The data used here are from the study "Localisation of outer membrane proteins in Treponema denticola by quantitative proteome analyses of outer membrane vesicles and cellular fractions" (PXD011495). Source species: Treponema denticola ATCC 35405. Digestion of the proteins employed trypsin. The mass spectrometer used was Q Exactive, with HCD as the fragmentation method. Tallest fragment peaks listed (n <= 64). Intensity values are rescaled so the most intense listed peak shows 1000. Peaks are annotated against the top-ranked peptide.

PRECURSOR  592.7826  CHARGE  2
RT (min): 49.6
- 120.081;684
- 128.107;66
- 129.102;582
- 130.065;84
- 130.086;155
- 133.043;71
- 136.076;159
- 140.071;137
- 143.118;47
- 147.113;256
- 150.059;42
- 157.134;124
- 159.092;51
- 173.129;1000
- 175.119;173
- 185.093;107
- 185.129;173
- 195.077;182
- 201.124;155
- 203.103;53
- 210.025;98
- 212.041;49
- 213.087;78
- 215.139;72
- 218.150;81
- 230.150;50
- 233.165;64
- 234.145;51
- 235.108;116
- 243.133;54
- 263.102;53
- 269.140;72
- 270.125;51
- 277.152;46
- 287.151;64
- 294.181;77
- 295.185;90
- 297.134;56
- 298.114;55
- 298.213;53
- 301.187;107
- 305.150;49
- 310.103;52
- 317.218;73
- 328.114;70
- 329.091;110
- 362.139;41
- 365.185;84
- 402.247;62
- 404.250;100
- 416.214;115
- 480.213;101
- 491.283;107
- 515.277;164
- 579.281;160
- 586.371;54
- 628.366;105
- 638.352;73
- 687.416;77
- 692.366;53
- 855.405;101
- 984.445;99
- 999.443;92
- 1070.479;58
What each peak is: 173.13: a2, 120.08: immonium F, 129.10: y1-H2O, 147.11: y1, 201.12: b2, 130.09: y1-NH3, 491.28: y5, 855.41: y8, 404.25: y4, 984.45: y9, 317.22: y3, 638.35: y6, 133.04: immonium C(cam)
Likeliest peptide: SIEGC[Carbamidomethyl]FSSGIK
Confidence: 99%
Elemental formula: C50H81N13O18S | Calculated mass: 1183.5543 Da | Error: -3.1 ppm | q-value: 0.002 | Protein match: Elongation factor G 1 (fusA1, Q73R08) | Protein positions: 548-558 | Species: Treponema denticola | Measured neutral mass: 1183.551 Da